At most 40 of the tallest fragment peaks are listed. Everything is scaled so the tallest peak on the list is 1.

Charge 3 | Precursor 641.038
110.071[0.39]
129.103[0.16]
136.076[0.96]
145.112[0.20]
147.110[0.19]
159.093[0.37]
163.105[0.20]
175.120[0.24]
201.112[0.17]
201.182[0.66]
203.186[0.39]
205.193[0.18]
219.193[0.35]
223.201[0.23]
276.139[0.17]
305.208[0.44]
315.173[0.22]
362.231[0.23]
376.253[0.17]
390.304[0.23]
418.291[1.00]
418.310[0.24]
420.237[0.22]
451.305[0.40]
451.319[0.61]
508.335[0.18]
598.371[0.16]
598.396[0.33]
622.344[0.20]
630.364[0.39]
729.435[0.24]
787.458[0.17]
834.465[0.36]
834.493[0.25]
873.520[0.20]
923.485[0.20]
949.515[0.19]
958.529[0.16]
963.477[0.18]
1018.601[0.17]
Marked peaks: 136.076 (Imm-Y), 305.208 (intact tag), 390.304 (a1), 418.291 (b1), 451.319 (y1), 598.396 (y2), 630.364 (b3), 729.435 (b4), 873.520 (y4), 949.515 (b6)
Possible identities: {"[+304.2054]-LPDVYGVFQFK[+304.2054]": "99%"}
Chemical formula: C79[13C]14H141N19[15N]2O22
Monoisotopic mass: 1920.0970 Da
Measured neutral mass: 1920.092 Da
Order not shown by the fragments: P2-D3, Y5-G6, F8-Q9

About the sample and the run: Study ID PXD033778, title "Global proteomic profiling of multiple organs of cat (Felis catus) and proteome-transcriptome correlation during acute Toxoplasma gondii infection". The analysed material came from Felis catus. Sample details: time: 7 days post-infection. Digestion: trypsin. Spectrometer: TripleTOF 5600.